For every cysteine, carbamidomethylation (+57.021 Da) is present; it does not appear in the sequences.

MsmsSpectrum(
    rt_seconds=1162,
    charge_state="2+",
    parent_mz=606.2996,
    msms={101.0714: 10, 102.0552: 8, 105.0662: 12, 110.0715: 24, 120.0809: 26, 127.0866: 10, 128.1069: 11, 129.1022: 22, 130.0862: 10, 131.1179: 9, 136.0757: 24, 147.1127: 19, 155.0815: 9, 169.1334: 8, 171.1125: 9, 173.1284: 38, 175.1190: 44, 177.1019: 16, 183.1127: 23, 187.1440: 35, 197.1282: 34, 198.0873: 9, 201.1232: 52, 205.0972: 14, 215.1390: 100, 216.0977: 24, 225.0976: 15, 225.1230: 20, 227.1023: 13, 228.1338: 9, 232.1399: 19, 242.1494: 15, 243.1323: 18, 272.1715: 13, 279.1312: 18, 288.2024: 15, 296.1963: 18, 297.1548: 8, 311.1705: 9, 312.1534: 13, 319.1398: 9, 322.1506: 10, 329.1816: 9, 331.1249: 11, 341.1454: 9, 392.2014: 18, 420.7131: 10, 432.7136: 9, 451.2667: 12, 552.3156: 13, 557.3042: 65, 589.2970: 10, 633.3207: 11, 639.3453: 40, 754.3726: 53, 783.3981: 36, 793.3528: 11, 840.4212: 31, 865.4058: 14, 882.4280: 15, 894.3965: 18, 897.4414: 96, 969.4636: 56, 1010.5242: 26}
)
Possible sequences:
- ELSQDSTYLR	99%
Modifications: none
Precursor mass error: +1.4 ppm
Precursor neutral mass: 1210.585 Da
Assignments:
175.12,y1 +R
288.20,y2 +L
451.27,y3 +Y
552.32,y4 +T
639.35,y5 +S
754.37,y6 +D
882.43,y7 +Q
969.46,y8 +S
243.13,b2 +EL
311.17,y5-H2O(2+)
865.41,y7-NH3
432.71,y7-H2O(2+)
225.12,b2-H2O
312.15,b3-H2O
102.06,a1
215.14,a2
329.18,int(LSQ)
331.12,int(SQD)
101.07,immonium Q
136.08,immonium Y
Further peaks fit a co-eluting peptide: VTIGGPEPVEGR (2+), giving b2 201.12, y2 232.14, y5 557.30, y7 783.40, y8 840.42, y9 897.44, y10 1010.52

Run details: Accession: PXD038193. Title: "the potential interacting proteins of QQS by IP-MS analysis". This one is from Arabidopsis thaliana. Anthers at flower stages 12-15 were collected; proteins were immunoprecipitated via the FLAG or GFP tag and analysed by LC-MS/MS on an LTQ instrument. Sample conditions: material: anthers; time: flower stage 12-15; genotype: QQS overexpression (35S:QQS-Flag); extract: anti-FLAG immunoprecipitation. The proteins were cleaved with trypsin. Note that the data were acquired on LTQ with HCD fragmentation.